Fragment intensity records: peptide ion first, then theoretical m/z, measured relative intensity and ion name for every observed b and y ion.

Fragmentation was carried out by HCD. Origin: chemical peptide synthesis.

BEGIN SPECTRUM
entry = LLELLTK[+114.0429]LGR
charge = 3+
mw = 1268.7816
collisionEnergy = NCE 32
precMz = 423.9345
Product m/z    RA             annotation
688.410        100            y5
345.224        79             y3
801.494        67             y6
232.140        47             y2
587.362        47             y4
356.218        42             b3
227.175        37             b2
914.578        26             y7
344.709        15             y5 2+
175.119        12             y1
401.251        11             y6 2+
469.302        9              b4
294.185        5              y4 2+
1043.621       5              y8
457.793        3              y7 2+
683.434        3              b6
END SPECTRUM

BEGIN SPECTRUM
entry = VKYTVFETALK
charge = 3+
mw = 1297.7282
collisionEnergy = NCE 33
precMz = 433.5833
Product m/z    RA             annotation
432.282        100            y4
147.113        91             y1
561.324        88             y5
708.393        81             y6
260.197        72             y2
331.234        43             y3
492.282        40             b4
520.277        35             b9 2+
591.350        24             b5
228.171        17             b2
391.234        11             b3
354.700        9              y6 2+
807.461        7              y7
908.509        6              y8
738.419        4              b6
434.234        3              b7 2+
600.337        3              y10 2+
END SPECTRUM

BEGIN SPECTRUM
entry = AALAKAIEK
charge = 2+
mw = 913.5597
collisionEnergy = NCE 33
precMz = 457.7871
Product m/z    RA             annotation
147.113        100            y1
659.409        79             y6
143.081        67             b2
256.166        51             b3
588.372        41             y5
772.493        41             y7
422.269        40             y8 2+
386.750        39             y7 2+
460.277        32             y4
526.335        24             b6
389.239        20             y3
276.155        19             y2
639.419        15             b7
768.461        13             b8
330.208        12             y6 2+
327.203        11             b4
455.298        10             b5
294.689        8              y5 2+
843.530        8              y8
END SPECTRUM

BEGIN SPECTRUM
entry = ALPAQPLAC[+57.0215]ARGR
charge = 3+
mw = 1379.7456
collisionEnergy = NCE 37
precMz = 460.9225
Product m/z    RA             annotation
450.745        100            y8 2+
550.293        38             y10 2+
598.819        30             y11 2+
514.775        16             y9 2+
900.483        14             y8
175.119        9              y1
402.219        9              y7 2+
185.128        7              b2
690.346        7              y6
345.677        6              y6 2+
232.140        5              y2
619.309        4              y5
282.181        3              b3
803.430        3              y7
310.158        2              y5 2+
459.279        2              y4
END SPECTRUM

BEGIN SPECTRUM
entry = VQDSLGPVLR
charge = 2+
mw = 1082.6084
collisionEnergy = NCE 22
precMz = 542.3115
Product m/z    RA             annotation
856.489        100            y8
228.134        62             b2
541.346        56             y5
492.777        22             y9 2+
741.462        19             y7
343.161        14             b3
484.324        12             y4
543.277        12             b5
654.430        12             y6
430.193        8              b4
600.299        5              b6
175.119        3              y1
288.203        3              y2
984.547        2              y9
END SPECTRUM

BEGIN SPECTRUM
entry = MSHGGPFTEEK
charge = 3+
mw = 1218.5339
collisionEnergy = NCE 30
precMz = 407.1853
Product m/z    RA             annotation
506.246        100            y4
470.182        66             b5
147.113        61             y1
276.155        54             y2
653.314        36             y5
405.198        19             y3
864.410        18             y8
544.754        12             y10 2+
501.238        11             y9 2+
714.303        11             b7
203.103        8              y3 2+
253.626        8              y4 2+
750.367        7              y6
356.139        4              b3
567.234        4              b6
207.084        3              b4 2+
284.121        3              b6 2+
413.160        3              b4
END SPECTRUM